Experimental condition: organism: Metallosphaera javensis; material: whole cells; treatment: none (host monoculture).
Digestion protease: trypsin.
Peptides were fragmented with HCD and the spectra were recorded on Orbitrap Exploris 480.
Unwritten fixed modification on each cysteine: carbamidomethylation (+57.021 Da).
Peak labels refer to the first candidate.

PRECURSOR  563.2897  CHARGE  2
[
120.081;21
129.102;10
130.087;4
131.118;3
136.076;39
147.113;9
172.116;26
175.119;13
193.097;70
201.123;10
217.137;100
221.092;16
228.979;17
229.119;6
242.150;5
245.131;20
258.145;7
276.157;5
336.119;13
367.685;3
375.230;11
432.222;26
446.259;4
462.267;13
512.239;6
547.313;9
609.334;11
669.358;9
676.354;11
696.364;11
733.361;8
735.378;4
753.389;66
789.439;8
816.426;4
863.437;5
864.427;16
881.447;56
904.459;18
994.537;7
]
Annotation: y1 +R at 175.119, y3 +SI at 375.230, y4 +S at 462.267, y5 +F at 609.334, y6 +S at 696.364, y7 +G at 753.389, y8 +Q at 881.447, y9 +L at 994.537, b2 +ML at 245.131, y7-H2O at 735.378, y8-H2O at 863.437, y8-NH3 at 864.427, y8-H2O++ at 432.222, a2 at 217.137, internal SI at 201.123, internal LQ at 242.150, imm. F at 120.081
Likeliest peptide: MLQGSFSSIR - secure, 99%
Molecular formula: C48H80N14O15S | Theoretical neutral mass: 1124.5648 Da | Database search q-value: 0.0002 | Observed mass: 1124.565 Da